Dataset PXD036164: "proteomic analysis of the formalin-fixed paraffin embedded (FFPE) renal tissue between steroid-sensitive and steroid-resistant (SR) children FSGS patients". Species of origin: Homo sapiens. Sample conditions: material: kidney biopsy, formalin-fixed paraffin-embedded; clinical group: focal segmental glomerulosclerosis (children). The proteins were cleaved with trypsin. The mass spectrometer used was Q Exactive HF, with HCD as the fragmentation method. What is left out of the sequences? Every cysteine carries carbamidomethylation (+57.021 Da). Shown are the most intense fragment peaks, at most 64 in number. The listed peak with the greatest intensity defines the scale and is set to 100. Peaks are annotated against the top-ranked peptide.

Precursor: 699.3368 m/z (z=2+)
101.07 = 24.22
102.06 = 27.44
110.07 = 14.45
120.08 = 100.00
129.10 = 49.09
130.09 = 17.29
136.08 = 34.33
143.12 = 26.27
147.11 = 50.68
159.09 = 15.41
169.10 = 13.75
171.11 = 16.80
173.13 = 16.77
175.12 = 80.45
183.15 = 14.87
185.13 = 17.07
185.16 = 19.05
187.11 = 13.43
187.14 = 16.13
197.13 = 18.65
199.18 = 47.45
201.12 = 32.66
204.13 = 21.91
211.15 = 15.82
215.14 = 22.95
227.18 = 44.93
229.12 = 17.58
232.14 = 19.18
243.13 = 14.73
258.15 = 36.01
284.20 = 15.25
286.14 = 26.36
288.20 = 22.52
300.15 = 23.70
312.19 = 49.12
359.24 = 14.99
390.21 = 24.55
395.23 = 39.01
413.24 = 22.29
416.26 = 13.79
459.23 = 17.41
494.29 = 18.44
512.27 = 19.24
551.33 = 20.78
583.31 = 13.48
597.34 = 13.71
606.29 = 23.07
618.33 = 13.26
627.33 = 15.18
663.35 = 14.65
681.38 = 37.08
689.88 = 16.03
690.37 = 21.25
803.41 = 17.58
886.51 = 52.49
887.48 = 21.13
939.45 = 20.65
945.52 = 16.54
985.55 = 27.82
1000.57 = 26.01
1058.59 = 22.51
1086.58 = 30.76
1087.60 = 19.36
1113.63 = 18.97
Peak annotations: 147.11: y1 +K | 204.13: y2 +G | 390.21: y3 +W | 939.45: y7 | 312.19: b3 +[+27.9949]-LGL | 459.23: b4 +M[+15.9949] | 606.29: b5 +F | 129.10: y1-H2O | 130.09: y1-NH3 | 187.11: y2-NH3 | 171.11: a2 | 284.20: a3 | 120.08: Imm-F | 159.09: Imm-W
Best candidate: [+27.9949]-LGLM[+15.9949]FWTDWGK, 0.85
Elemental formula: C67H92N14O17S | Calculated monoisotopic mass: 1396.6486 Da | Matched intensity: 27% | Bonds covered: 6 of 10 | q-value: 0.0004 | Precursor neutral mass: 1396.659 Da